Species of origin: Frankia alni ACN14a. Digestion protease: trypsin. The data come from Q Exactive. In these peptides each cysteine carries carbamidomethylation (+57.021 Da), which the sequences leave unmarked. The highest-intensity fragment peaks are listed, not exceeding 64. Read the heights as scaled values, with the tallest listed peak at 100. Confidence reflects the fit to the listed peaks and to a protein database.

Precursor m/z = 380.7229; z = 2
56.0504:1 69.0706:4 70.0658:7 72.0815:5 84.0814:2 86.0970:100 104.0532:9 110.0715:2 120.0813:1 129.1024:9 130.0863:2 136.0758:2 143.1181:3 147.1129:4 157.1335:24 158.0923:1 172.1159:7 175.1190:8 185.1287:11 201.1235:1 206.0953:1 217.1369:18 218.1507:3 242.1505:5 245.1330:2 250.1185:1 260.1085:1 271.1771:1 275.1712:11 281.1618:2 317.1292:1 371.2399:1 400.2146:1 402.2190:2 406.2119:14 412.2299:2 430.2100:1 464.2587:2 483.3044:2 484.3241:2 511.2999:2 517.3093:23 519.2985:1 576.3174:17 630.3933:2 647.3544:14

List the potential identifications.
IAGIMGAK (very strong)

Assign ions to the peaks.
m/z 84.08: immonium K-NH3
m/z 86.10: immonium L/I
m/z 104.05: immonium M
m/z 129.10: y1-H2O
m/z 130.09: y1-NH3
m/z 147.11: y1
m/z 157.13: a2
m/z 185.13: b2
m/z 201.12: y2-NH3
m/z 217.14: int. IM-CO
m/z 218.15: y2
m/z 242.15: b3
m/z 245.13: int. IM
m/z 260.11: int. MGA
m/z 275.17: y3
m/z 406.21: y4
m/z 519.30: y5
m/z 576.32: y6
m/z 647.35: y7

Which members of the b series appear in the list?
b2 and b3.

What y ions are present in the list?
y1, y2, y3, y4, y5, y6 and y7.

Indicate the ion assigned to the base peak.
The m/z 86.0970 peak is immonium L/I, meaning the immonium ion of leucine or isoleucine.